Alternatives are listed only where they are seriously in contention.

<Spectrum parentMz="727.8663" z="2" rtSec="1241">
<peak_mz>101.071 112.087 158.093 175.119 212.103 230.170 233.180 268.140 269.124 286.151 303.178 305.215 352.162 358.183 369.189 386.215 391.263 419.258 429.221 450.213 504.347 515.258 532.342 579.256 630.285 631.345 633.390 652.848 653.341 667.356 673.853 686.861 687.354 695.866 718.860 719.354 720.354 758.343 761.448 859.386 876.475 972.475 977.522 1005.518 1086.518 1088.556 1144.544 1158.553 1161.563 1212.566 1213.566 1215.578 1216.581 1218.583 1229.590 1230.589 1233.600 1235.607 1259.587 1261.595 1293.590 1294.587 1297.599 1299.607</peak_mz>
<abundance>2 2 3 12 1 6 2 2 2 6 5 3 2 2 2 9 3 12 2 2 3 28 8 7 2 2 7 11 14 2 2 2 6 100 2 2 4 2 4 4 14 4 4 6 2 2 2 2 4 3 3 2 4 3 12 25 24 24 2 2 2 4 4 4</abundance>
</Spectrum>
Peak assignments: y1 175.119 | y2 303.178 | y3 450.213 | y4 579.256 | b1 419.258 | b2 532.342 | b3 633.390 | b4 761.448 | b5 876.475 | b6 1005.518 | y1-NH3 158.093 | y2-NH3 286.151 | y3-CH4SO 386.215 | y4-CH4SO 515.258 | y5-CH4SO 630.285 | y6-CH4SO 758.343 | y7-CH4SO 859.386 | y8-CH4SO 972.475 | b7-CH4SO 1088.556 | a1 391.263 | a2 504.347 | a6 977.522 | precursor-CH4SO++ 695.866 | precursor-H2O++ 718.860 | precursor-NH3++ 719.354 | imm. Q 101.071 | imm. R-NH3 112.087 | cleaved tag 305.215
Top hit: (tmtpro)-NLTQDEM(ox)QR
Assignment confidence: 99%
Competing matches: none found
PTMs: a TMTpro tag on the N-terminus and oxidation on M7
Error: +1.7 ppm
Intensity explained: 58%
Bond coverage: 8 of 8
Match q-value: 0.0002
Protein: Eukaryotic translation initiation factor 3 subunit A (EIF3A, Q14152)
Taxon: Homo sapiens
Measured neutral mass: 1453.718 Da
Stretches of unproven order: none

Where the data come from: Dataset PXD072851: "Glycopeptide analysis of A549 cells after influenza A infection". The sample: organism: Homo sapiens; influenza A virus; strain: A549; material: cells; fraction: F13. The peptides come from proteins digested with trypsin. The data were collected using HCD fragmentation.